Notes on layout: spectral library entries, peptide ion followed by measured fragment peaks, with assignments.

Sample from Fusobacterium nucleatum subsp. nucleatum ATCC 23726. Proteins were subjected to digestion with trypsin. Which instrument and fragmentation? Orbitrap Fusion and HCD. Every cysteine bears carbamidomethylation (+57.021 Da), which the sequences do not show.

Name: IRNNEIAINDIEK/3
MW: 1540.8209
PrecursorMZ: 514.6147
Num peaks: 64
147.113 5 y1+
155.118 3
157.134 14
171.113 3
173.129 10
175.119 6
183.113 27
185.129 8
187.145 4
195.077 3
200.140 18
201.124 14
209.129 3
215.140 3
217.083 4
228.135 9
230.078 7
240.135 3
245.078 7
253.167 5 b2-NH3+
254.151 41
258.146 8 y2-H2O+
272.162 15
276.156 7 y2+
293.670 12
300.168 5
311.173 6
314.166 7 b5++
316.115 4
322.181 5
329.183 7
331.199 8
343.162 15 int(IND)
357.251 5
389.241 7 y3+
414.200 14 int(AIND)
418.231 6
432.258 4
470.285 3 a4+
489.280 9
498.280 23 b4+
504.269 5 y4+
569.309 3
586.333 52
599.328 24 a5+
610.298 4 b5-NH3+
612.385 6
618.312 18 y5+
625.344 4
626.330 7
627.323 69 b5+
643.354 100
687.406 7
711.454 3
731.396 12 y6+
740.409 9 b6+
756.439 30
782.491 4
783.451 4 a7+
800.491 7
802.434 26 y7+
811.446 9 b7+
827.477 28
914.508 34
Estimated confidence: 0.99

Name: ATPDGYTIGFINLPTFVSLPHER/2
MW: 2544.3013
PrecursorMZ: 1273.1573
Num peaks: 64
173.452 100
175.119 26 y1+
183.149 11
185.092 11
185.129 10
185.165 11
201.123 19
211.144 13
213.087 17
213.160 11
214.119 10
215.139 13
228.135 9
229.119 13
270.109 16 int(PDG)
272.161 10 int(TIG)
283.143 9
287.136 15 y2-NH3+
298.140 9
336.120 9 int(DGY)
387.167 9
398.167 9
405.178 23
415.198 12
424.187 9 b5-H2O+
433.173 16 int(PDGY)
516.210 30
521.246 9 y4-NH3+
534.219 10 int(PDGYT)
538.274 53 y4+
604.307 16
629.292 10
651.361 10 y5+
716.411 27
738.391 24 y6+
831.437 14
832.424 12
837.458 9 y7+
851.393 9
930.509 17
991.545 13
1010.538 12
1014.541 25
1032.533 12
1043.593 19
1114.625 16
1151.599 12
1165.600 11 y10-NH3+
1175.652 11
1176.656 12
1179.588 12
1182.628 76 y10+
1201.660 14
1288.688 13
1295.715 13 y11+
1296.708 14 y11+ iso1
1409.758 33 y12+
1522.835 21 y13+
1602.787 10
1603.788 12
1669.905 10 y14+
1726.928 28 y15+
1739.922 11
1799.969 20
Estimated confidence: 0.99

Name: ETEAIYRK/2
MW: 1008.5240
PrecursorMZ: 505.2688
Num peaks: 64
102.055 38 a1+
110.071 32
129.102 97 y1-H2O+
130.086 32 y1-NH3+
136.075 13 immonium Y
140.070 26
147.113 100 y1+
149.155 16
149.162 20
149.168 33
149.175 43
149.182 23
149.188 18
159.112 15
167.081 11
173.449 22
175.119 34
185.092 42
186.087 24
186.124 12
187.107 13
195.076 24
201.087 14
203.102 29 a2+
204.134 54
209.140 30
213.087 46 b2-H2O+
228.098 30
228.171 10
231.097 25 b2+
233.095 23
237.134 18
244.165 22
246.108 10
246.181 53
260.197 23
261.090 63
262.202 10
296.124 11
303.214 14 y2+
319.161 66
324.119 20
338.182 24
341.181 12
342.129 32 b3-H2O+
359.193 20
360.159 10
381.219 16 y6-H2O++
413.167 11 b4-H2O+
442.277 48
447.227 10
449.250 12 y3-NH3+
451.266 19
466.277 72 y3+
486.318 12
488.253 63
496.263 15 parent-H2O++
522.303 32
579.361 65 y4+
650.398 81 y5+
651.344 22
713.382 16
761.429 13 y6-H2O+
779.441 50 y6+
Estimated confidence: 0.99

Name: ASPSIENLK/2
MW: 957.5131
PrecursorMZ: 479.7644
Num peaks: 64
113.071 9
120.081 7
129.102 25 y1-H2O+
130.087 13 y1-NH3+
131.082 29 a2+
136.076 4
147.113 22 y1+
157.097 24 int(SP-CO)
159.077 18 b2+
167.082 12 int(SP-H2O)
171.150 19
172.116 7
173.129 9 int(SI-CO)
175.119 12
185.092 28 int(SP)
199.145 11
199.181 6
200.140 5
201.124 11 int(SI)
207.114 5
217.137 18
219.133 7
243.135 5 int(IE)
244.093 13 int(EN)
245.132 5
260.198 13 y2+
280.166 8 int(PSI-H2O)
298.177 6 int(PSI)
303.178 12
330.167 6 int(SIE)
357.178 16 int(IEN)
357.214 9 y3-NH3+
374.241 24 y3+
400.730 39 y7++
427.220 11 int(PSIE)
432.221 11
435.221 6
444.210 13 int(SIEN)
468.246 6
484.264 6
485.271 15 y4-H2O+
486.262 5 y4-NH3+
503.284 25 y4+
524.236 6
529.299 4
536.269 13
541.263 11 int(PSIEN)
547.248 10
557.295 9
597.348 7
598.351 8 y5-H2O+
616.368 31 y5+
626.352 7
648.296 12
649.353 8
654.347 6 int(PSIENL)
685.390 6 y6-H2O+
686.377 4 y6-NH3+
703.400 100 y6+
710.433 6
711.435 10
713.384 7
762.437 10
800.453 19 y7+
Estimated confidence: 0.99